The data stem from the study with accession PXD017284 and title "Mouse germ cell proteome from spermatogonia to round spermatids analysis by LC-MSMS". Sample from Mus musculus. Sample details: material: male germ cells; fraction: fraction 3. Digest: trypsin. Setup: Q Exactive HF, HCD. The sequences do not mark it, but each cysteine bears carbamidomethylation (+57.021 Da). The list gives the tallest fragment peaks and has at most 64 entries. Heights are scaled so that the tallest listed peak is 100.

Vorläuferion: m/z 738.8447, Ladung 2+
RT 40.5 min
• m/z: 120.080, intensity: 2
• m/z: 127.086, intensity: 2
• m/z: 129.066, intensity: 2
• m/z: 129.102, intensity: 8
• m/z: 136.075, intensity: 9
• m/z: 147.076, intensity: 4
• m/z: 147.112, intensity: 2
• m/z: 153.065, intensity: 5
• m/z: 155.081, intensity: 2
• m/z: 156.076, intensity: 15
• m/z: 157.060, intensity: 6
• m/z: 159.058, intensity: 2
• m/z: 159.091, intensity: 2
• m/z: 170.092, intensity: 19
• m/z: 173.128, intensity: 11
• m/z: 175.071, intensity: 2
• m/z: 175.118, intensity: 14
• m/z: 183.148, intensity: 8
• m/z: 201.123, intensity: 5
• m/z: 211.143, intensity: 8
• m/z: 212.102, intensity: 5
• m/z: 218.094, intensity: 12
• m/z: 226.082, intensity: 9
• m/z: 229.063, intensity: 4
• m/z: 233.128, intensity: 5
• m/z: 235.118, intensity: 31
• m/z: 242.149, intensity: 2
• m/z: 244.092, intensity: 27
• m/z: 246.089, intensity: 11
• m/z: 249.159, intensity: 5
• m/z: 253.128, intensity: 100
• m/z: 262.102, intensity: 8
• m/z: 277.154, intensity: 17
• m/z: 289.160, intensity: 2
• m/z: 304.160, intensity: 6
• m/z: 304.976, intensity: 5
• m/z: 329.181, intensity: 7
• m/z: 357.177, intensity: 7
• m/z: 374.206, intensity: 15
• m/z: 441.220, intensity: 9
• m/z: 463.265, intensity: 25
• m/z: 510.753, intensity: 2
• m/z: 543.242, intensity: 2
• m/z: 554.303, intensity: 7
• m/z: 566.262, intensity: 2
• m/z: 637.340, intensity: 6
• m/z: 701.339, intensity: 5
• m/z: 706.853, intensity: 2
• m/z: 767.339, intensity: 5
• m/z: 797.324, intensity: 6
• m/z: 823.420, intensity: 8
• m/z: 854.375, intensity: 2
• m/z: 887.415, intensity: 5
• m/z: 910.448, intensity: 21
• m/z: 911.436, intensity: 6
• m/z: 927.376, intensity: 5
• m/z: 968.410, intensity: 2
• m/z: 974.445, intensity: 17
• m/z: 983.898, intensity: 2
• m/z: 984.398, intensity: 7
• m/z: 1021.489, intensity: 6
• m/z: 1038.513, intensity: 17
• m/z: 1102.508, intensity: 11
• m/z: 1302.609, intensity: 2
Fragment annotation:
175.12	y1 +R
304.16	y2 +E
441.22	y3 +H
554.30	y4 +L
701.34	y5 +M[Oxidation]
887.42	y6 +W
974.45	y7 +S
1102.51	y8 +Q
1302.61	y10 +SI
175.07	b2 +SS
262.10	b3 +S
637.34	y5-CH4SO
823.42	y6-CH4SO
910.45	y7-CH4SO
1038.51	y8-CH4SO
543.24	y8-NH3(2+)
157.06	b2-H2O
244.09	b3-H2O
357.18	b4-H2O
147.08	a2
329.18	internal SIQ
159.09	Imm-W
ID: SSSIQSWM[Oxidation]LHER - 0.99
Modifications: oxidation on M8
Elemental formula: C62H97N19O21S
Precursor error: -5.3 ppm
Backbone bonds with an ion: 10 of 11